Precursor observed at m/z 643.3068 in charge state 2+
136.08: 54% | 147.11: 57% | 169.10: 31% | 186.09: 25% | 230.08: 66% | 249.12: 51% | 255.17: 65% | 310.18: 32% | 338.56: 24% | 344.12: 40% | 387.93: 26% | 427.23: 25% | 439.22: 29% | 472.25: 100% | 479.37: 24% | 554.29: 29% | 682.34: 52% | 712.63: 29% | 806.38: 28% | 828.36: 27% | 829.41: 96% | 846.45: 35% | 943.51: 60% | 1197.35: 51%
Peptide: DNNLFGSVEYK (high)
Modified residues: none | Chemical formula: C57H84N14O20 | Error: +0.3 ppm | Matched intensity: 40% | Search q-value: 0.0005 | Stretches of unproven order: D1-N2, G6-V8
Fragment annotation: 147.11 (y1); 310.18 (y2); 439.22 (y3); 682.34 (y6); 829.41 (y7); 230.08 (b2); 344.12 (b3); 136.08 (imm Y)

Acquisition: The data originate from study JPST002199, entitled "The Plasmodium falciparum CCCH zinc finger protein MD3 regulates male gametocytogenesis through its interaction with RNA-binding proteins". Recorded for this sample: organism: Plasmodium falciparum. enzyme=trypsin. Fragmented using HCD.